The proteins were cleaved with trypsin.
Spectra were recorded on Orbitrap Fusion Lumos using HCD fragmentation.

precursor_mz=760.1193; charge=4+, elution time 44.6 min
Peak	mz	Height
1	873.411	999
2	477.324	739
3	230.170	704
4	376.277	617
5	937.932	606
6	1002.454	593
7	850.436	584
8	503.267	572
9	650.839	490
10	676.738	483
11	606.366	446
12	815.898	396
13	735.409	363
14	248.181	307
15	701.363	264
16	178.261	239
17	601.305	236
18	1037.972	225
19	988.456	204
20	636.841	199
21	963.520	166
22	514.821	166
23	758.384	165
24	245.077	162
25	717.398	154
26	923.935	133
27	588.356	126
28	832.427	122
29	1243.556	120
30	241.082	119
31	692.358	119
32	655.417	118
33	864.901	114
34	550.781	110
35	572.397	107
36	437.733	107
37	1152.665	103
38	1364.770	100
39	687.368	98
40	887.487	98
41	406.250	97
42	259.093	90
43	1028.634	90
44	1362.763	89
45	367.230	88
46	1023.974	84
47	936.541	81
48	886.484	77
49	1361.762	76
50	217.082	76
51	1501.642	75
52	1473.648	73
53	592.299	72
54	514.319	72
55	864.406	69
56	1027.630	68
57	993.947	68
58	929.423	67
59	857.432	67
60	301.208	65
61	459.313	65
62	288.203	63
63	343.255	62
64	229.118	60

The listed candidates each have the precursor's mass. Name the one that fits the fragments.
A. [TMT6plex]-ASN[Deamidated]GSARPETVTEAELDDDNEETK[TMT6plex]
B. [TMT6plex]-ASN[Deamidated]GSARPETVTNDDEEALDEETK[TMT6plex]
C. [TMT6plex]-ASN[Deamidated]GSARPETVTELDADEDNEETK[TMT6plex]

B.

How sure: 0.98
Fragment matches: 217.08 = int. DE-CO; 229.12 = int. LD; 230.17 = tag ion; 241.08 = int. EE-H2O; 245.08 = int. DE; 259.09 = int. EE; 301.21 = b1; 376.28 = y1; 437.73 = b7²⁺; 459.31 = y2-H2O; 477.32 = y2; 503.27 = b3; 550.78 = b9²⁺; 588.36 = y3-H2O; 592.30 = b10-H2O²⁺; 601.31 = b10²⁺; 606.37 = y3; 650.84 = b11²⁺; 692.36 = b12-H2O²⁺; 701.36 = b12²⁺; 717.40 = y4-H2O; 735.41 = y4; 758.38 = b13²⁺; 815.90 = b14²⁺; 832.43 = y5-H2O; 850.44 = y5; 857.43 = b7-NH3; 864.41 = b15-H2O²⁺; 864.90 = b15-NH3²⁺; 873.41 = b15²⁺; 929.42 = b16-NH3²⁺; 937.93 = b16²⁺; 963.52 = y6; 993.95 = b17-NH3²⁺; 1002.45 = b17²⁺; 1037.97 = b18²⁺